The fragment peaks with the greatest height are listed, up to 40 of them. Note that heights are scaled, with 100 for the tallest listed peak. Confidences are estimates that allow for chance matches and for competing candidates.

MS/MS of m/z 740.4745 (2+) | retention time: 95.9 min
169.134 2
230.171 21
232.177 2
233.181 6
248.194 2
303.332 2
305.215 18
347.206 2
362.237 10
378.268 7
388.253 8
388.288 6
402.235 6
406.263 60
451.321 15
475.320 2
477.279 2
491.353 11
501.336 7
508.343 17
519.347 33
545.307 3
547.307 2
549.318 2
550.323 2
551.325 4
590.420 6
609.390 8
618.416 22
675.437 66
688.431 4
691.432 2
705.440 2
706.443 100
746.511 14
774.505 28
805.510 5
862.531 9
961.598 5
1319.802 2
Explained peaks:
- tag ion, 305.215
- a1, 378.268
- b1, 406.263
- y1, 451.321
- a2, 491.353
- b2-H2O, 501.336
- y2, 508.343
- b2, 519.347
- a3, 590.420
- y3, 609.390
- b3, 618.416
- b4, 675.437
- y4-H2O, 688.431
- y4, 706.443
- a5, 746.511
- b5, 774.505
- y5, 805.510
- y6, 862.531
- y7, 961.598
Candidate peptides:
1. (tmtpro)-TIVGVPTGK(tmtpro) (prob. 99%)
Share of listed intensity explained: 83%; Bond coverage: 8 of 8; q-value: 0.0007; Source protein: Zinc finger C2HC domain-containing protein 1A (Zc2hc1a, A0A8I6AU51); Location: 260-268; Protein's organism: Rattus norvegicus; Measured neutral mass: 1478.934 Da

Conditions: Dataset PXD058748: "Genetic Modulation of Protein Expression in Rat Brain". Organism: Rattus norvegicus. Sample details: material: whole brain. Enzyme used for proteolysis: trypsin. Tandem mass spectra were obtained on Orbitrap Fusion by means of HCD fragmentation.